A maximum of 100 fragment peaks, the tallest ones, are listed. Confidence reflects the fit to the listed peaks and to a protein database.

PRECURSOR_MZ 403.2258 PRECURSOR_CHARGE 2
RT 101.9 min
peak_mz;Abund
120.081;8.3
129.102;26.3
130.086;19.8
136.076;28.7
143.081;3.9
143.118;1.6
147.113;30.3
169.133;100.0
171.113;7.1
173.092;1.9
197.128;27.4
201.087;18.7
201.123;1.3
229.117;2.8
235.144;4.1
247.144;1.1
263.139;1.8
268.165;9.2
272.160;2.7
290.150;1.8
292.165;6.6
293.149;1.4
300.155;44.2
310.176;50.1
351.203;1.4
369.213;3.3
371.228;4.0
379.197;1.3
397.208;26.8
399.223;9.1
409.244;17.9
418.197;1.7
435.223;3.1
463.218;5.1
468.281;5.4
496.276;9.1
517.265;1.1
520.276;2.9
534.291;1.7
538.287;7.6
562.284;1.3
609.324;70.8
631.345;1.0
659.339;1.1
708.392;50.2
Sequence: PVAEVYK - 99%
Modified residues: none
Monoisotopic mass: 804.4382 Da
Measured neutral mass: 804.437 Da
Termini: one end was not made by the enzyme
Residues the ladder does not order: none
Labelled peaks:
169.13  a2
609.32  y5
708.39  y6
310.18  y2
300.16  VAE internal
147.11  y1
136.08  Y immonium
197.13  b2
397.21  b4
129.10  y1-H2O
130.09  y1-NH3
201.09  AE internal
409.24  y3
268.17  b3
496.28  b5
399.22  VAEV internal
538.29  y4
171.11  VA internal
292.17  y2-H2O
468.28  a5
463.22  AEVY internal
235.14  VY-CO internal
369.21  a4
520.28  y4-H2O
229.12  EV internal
173.09  AE-CO internal
263.14  VY internal
143.12  VA-CO internal
293.15  y2-NH3
201.12  EV-CO internal
379.20  b4-H2O
659.34  b6
631.35  a6

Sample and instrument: The proteins underwent trypsin digestion. The measurements used Orbitrap Exploris 480 as the mass spectrometer and HCD for fragmentation.